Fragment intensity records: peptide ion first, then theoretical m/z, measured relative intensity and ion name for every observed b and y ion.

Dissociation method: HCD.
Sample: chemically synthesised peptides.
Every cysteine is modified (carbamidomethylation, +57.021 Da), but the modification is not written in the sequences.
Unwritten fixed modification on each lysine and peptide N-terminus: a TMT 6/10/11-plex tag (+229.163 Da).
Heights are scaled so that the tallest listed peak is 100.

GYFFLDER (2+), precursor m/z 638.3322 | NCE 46
mz:175.119 int:66 [y1]
mz:287.192 int:28 [b1]
mz:304.162 int:100 [y2]
mz:419.188 int:2 [y3]
mz:450.255 int:44 [b2]
mz:532.273 int:1 [y4]
mz:597.323 int:43 [b3]
mz:679.341 int:2 [y5]
mz:744.392 int:16 [b4]
mz:826.409 int:2 [y6]
mz:857.476 int:1 [b5]
mz:972.503 int:3 [b6]

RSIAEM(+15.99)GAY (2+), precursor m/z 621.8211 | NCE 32
mz:182.081 int:91 [y1]
mz:253.118 int:28 [y2]
mz:310.140 int:6 [y3]
mz:329.216 int:14 [b4^2]
mz:386.271 int:8 [b1]
mz:393.737 int:100 [b5^2]
mz:457.175 int:2 [y4]
mz:467.255 int:42 [b6^2]
mz:473.303 int:5 [b2]
mz:495.766 int:84 [b7^2]
mz:531.284 int:58 [b8^2]
mz:586.387 int:5 [b3]
mz:657.424 int:6 [b4]
mz:786.467 int:19 [b5]
mz:933.503 int:1 [b6]

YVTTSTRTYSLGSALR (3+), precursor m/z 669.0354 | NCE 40
mz:175.119 int:100 [y1]
mz:288.203 int:3 [y2]
mz:359.240 int:4 [y3]
mz:393.234 int:35 [b1]
mz:446.272 int:6 [y4]
mz:492.302 int:23 [b2]
mz:503.294 int:29 [y5]
mz:519.793 int:9 [b7^2]
mz:562.315 int:5 [y10^2]
mz:570.317 int:4 [b8^2]
mz:593.350 int:22 [b3]
mz:612.838 int:4 [y11^2]
mz:616.378 int:22 [y6]
mz:656.354 int:3 [y12^2]
mz:694.397 int:17 [b4]
mz:695.364 int:21 [b10^2]
mz:703.410 int:35 [y7]
mz:751.906 int:8 [b11^2]
mz:757.402 int:12 [y14^2]
mz:780.417 int:21 [b12^2]
mz:781.429 int:22 [b5]
mz:806.936 int:19 [y15^2]
mz:823.933 int:45 [b13^2]
mz:859.452 int:22 [b14^2]
mz:866.473 int:32 [y8]
mz:882.477 int:8 [b6]
mz:915.994 int:14 [b15^2]
mz:967.521 int:35 [y9]

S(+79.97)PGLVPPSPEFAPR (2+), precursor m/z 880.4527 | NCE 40
mz:175.119 int:14 [y1]
mz:272.172 int:24 [y2]
mz:343.209 int:11 [y3]
mz:397.169 int:68 [b1]
mz:450.732 int:2 [y8^2]
mz:490.277 int:40 [y4]
mz:499.259 int:11 [y9^2]
mz:551.243 int:9 [b3]
mz:619.320 int:1 [y5]
mz:664.327 int:19 [b4]
mz:716.373 int:15 [y6]
mz:763.395 int:14 [b5]
mz:803.405 int:6 [y7]
mz:900.457 int:15 [y8]
mz:997.510 int:100 [y9]
mz:1096.579 int:13 [y10]
mz:1209.663 int:4 [y11]
mz:1266.684 int:4 [y12]
mz:1363.737 int:41 [y13]

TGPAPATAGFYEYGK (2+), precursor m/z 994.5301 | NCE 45
mz:331.218 int:90 [b1]
mz:376.276 int:40 [y1]
mz:388.239 int:100 [b2]
mz:433.297 int:48 [y2]
mz:485.292 int:22 [b3]
mz:556.329 int:72 [b4]
mz:596.361 int:39 [y3]
mz:653.382 int:6 [b5]
mz:724.419 int:17 [b6]
mz:725.403 int:17 [y4]
mz:825.467 int:11 [b7]
mz:888.466 int:13 [y5]
mz:896.504 int:4 [b8]
mz:953.525 int:9 [b9]
mz:1035.535 int:3 [y6]
mz:1092.556 int:6 [y7]

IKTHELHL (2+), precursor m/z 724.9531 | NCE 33
mz:269.161 int:54 [y2]
mz:343.254 int:6 [b1]
mz:382.245 int:12 [y3]
mz:469.813 int:6 [b4^2]
mz:511.287 int:5 [y4]
mz:534.334 int:55 [b5^2]
mz:590.876 int:65 [b6^2]
mz:648.346 int:3 [y5]
mz:659.406 int:100 [b7^2]
mz:700.512 int:7 [b2]
mz:749.394 int:3 [y6]
mz:801.560 int:4 [b3]
mz:938.619 int:8 [b4]
mz:1067.661 int:26 [b5]
mz:1106.652 int:4 [y7]
mz:1180.745 int:25 [b6]

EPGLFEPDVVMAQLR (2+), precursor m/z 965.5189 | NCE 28
mz:175.119 int:9 [y1]
mz:288.203 int:2 [y2]
mz:359.213 int:100 [b1]
mz:456.266 int:2 [b2]
mz:487.299 int:2 [y4]
mz:513.287 int:3 [b3]
mz:618.339 int:3 [y5]
mz:626.371 int:9 [b4]
mz:717.408 int:3 [y6]
mz:773.440 int:8 [b5]
mz:786.416 int:34 [y14^2]
mz:816.476 int:22 [y7]
mz:902.482 int:19 [b6]
mz:931.503 int:1 [y8]
mz:1028.556 int:22 [y9]
mz:1114.562 int:10 [b8]
mz:1157.598 int:5 [y10]
mz:1213.630 int:2 [b9]
mz:1304.667 int:6 [y11]
mz:1312.699 int:2 [b10]
mz:1571.825 int:16 [y14]